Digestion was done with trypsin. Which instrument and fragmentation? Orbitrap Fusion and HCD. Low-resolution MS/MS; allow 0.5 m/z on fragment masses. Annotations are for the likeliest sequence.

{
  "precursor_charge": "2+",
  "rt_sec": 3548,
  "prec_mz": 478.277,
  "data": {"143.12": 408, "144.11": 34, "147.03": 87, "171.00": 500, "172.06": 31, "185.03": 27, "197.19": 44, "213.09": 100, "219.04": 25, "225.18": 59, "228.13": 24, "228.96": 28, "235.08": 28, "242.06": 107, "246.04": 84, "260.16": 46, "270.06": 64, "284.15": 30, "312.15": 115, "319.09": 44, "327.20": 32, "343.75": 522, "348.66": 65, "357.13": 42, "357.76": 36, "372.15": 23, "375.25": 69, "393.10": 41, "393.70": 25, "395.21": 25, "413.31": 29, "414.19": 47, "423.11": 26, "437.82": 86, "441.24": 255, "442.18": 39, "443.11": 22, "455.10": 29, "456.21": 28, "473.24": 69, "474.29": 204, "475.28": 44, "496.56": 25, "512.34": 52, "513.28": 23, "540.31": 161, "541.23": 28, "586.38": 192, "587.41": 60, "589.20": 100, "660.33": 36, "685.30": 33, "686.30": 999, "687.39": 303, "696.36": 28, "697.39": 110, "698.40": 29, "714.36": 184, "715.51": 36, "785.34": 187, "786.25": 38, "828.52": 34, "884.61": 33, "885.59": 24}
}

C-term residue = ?
The residue is lysine (K).

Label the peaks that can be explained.
686.30 y6+ | 343.75 y6++ | 171.00 b2+ | 143.12 a2+ | 687.39 y6+ isotope | 474.29 y4+ | 785.34 y7+ | 242.06 a3+ | 589.20 y5+ | 147.03 y1+ | 246.04 y2+ | 375.25 y3+ | 270.06 b3+ | 475.28 y4+ isotope | 357.13 y3-H2O+ | 393.10 y7++ | 786.25 y7+ isotope | 228.13 y2-H2O+

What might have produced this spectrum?
GIVPDVEVK
Certainty: confident

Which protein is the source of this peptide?
Peptidase, S41 family (HMPREF0389_00522, D6GSG4), residues 363 to 371.

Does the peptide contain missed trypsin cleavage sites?
No missed cleavages.

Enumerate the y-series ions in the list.
y1, y2, y3, y4, y5, y6 and y7.